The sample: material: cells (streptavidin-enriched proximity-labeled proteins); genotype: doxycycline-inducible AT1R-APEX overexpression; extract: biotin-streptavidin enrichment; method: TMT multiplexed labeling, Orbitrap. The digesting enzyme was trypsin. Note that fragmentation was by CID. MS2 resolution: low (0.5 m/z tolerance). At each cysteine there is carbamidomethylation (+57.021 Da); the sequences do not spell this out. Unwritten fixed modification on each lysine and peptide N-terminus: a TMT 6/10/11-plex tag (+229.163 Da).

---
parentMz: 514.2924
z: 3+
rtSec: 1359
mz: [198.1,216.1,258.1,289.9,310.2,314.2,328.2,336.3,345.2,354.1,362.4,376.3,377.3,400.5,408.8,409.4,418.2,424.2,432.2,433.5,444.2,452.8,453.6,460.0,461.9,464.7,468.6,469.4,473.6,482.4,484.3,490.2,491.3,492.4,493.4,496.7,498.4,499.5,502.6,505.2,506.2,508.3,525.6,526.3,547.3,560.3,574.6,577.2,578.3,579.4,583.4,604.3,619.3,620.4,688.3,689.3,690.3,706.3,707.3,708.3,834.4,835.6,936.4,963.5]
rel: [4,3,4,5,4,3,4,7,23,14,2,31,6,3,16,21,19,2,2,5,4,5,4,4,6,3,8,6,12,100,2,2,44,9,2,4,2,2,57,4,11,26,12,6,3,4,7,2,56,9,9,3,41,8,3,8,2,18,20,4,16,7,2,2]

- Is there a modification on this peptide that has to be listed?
  None.

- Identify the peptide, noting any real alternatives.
  1) LYISQESDK - 0.99

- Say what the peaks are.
  376.3 [y1], 491.3 [y2], 578.3 [y3], 707.3 [y4], 354.1 [y4++], 461.9 [y6++], 506.2 [b2], 619.3 [b3], 706.3 [b4], 834.4 [b5], 963.5 [b6], 482.4 [b6++], 525.6 [b7++], 583.4 [b8++], 560.3 [y3-H2O], 408.8 [b5-H2O++], 418.2 [y5++ or b5++], 508.3 [p-H2O+++], 377.3 [y1 isotope], 492.4 [y2 isotope], 579.4 [y3 isotope], 620.4 [b3 isotope], 708.3 [y4 isotope], 835.6 [b5 isotope]

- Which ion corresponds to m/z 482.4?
  The ion b6++ accounts for m/z 482.4: the first 6 residues (LYISQE), charge 2+.

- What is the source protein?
  Phosphatidylinositol 4-kinase alpha (PI4KA, P42356), residues 599 to 607.

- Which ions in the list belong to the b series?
  b2, b3, b4, b5, b6, b7 and b8.